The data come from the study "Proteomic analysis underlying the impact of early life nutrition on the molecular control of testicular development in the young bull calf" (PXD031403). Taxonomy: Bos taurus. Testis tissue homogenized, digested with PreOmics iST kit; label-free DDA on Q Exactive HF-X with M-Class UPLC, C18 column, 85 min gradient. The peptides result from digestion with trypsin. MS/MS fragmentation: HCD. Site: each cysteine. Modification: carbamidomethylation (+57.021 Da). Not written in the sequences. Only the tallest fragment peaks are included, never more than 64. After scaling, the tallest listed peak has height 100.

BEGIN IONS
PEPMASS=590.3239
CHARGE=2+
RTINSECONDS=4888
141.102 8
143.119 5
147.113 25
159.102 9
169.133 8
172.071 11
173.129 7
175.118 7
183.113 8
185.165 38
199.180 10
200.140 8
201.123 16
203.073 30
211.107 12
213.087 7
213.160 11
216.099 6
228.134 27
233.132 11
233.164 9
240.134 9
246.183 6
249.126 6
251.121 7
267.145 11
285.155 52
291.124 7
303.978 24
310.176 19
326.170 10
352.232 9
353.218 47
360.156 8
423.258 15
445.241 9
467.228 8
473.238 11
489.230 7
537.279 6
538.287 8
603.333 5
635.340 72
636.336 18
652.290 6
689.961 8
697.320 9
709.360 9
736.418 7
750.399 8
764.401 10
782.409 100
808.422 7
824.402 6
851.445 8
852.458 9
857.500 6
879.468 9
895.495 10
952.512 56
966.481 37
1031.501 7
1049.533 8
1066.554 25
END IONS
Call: INGIFPDIYK
Probability correct: 99%
Chemical formula: C57H86N12O15; Mass error: -0.3 ppm; Intensity explained: 52%; Bond coverage: 9 of 9; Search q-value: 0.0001; Protein's organism: Bos taurus; Residues whose order the peaks leave open: none
Ion assignments: y1 (147.113), internal-NG (172.071), a2 (200.140), b2-NH3 (211.107), internal-PD (213.087), b2 (228.134), b3-H2O (267.145), b3 (285.155), y2 (310.176), internal-PDI (326.170), internal-FPD (360.156), y3 (423.258), internal-IFPD (473.238), internal-PDIY (489.230), y4 (538.287), y5 (635.340), y6-H2O (764.401), y6 (782.409), b8-H2O (852.458), y7 (895.495), y8 (952.512), y9-NH3 (1049.533), y9 (1066.554)